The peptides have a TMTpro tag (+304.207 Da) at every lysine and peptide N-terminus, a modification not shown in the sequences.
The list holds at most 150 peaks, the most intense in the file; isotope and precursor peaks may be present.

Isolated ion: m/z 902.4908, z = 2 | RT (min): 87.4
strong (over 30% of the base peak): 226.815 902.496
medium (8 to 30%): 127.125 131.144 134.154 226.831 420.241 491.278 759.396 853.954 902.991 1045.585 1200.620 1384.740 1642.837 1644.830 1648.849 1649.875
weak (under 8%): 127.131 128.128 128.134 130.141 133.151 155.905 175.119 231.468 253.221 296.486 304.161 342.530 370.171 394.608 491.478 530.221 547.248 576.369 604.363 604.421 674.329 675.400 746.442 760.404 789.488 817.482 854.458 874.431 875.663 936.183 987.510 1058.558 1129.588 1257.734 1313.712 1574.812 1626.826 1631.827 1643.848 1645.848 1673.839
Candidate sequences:
#1 DAIAAAIDVLNEER, almost certain, 99%
Modifications: only the fixed ones; Molecular formula: C71[13C]7H131N19[15N]2O27; Theoretical neutral mass: 1802.9699 Da; Matched intensity: 65%; Cleavages seen: 11 of 13; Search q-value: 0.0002; Precursor neutral mass: 1802.967 Da; Residues the ladder does not order: V9-L10, N11-E12
Identified fragments: 175.119 -> y1, 304.161 -> y2, 547.248 -> y4, 759.396 -> y6, 874.431 -> y7, 987.510 -> y8, 1058.558 -> y9, 1129.588 -> y10, 1200.620 -> y11, 1313.712 -> y12, 1384.740 -> y13, 420.241 -> b1, 491.278 -> b2, 604.363 -> b3, 675.400 -> b4, 746.442 -> b5, 817.482 -> b6, 1045.585 -> b8, 1257.734 -> b10, 530.221 -> y4-NH3, 576.369 -> a3, 902.496 -> prec^2, 127.125 -> tag reporter, 127.131 -> tag reporter, 128.128 -> tag reporter, 128.134 -> tag reporter, 130.141 -> tag reporter, 131.144 -> tag reporter, 133.151 -> tag reporter, 134.154 -> tag reporter, 760.404 -> y6+i, 902.991 -> prec^2+i

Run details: The protease here was trypsin. The instrument used was Orbitrap Fusion Lumos.